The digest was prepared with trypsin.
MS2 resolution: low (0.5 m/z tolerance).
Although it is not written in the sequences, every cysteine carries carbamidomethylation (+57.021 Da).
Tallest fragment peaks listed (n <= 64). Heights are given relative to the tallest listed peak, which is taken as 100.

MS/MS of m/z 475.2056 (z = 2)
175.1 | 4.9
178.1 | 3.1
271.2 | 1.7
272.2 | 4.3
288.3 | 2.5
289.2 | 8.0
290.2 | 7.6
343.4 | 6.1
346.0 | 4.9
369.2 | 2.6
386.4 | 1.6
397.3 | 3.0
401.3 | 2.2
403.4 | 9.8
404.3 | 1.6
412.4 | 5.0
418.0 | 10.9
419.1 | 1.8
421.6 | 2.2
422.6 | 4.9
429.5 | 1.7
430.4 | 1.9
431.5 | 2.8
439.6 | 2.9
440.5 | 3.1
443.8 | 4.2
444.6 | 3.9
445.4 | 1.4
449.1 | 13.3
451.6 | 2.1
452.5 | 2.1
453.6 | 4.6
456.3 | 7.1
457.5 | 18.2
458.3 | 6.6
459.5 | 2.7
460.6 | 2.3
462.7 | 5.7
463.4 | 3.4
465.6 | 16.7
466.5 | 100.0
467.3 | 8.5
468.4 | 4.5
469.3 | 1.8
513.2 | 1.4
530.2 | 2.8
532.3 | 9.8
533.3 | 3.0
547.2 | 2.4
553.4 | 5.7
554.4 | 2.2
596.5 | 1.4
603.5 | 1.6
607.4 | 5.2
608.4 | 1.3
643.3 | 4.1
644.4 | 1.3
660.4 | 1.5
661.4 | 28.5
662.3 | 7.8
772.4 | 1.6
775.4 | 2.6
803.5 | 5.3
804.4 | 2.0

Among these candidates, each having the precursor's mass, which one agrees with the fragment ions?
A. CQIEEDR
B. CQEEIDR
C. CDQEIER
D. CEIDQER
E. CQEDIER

Answer: B
Matched b and y ions stand at 7 for A, 10 for B, 4 for C, 6 for D and 7 for E.

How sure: 0.99
Peak identities: 175.1 y1, 289.2 b2, 290.2 y2, 401.3 b3-NH3, 403.4 y3, 404.3 y3 13C, 418.0 b3, 419.1 b3 13C, 466.5 parent-H2O++, 530.2 b4-NH3, 532.3 y4, 533.3 y4 13C, 547.2 b4, 660.4 b5, 661.4 y5, 662.3 y5 13C, 775.4 b6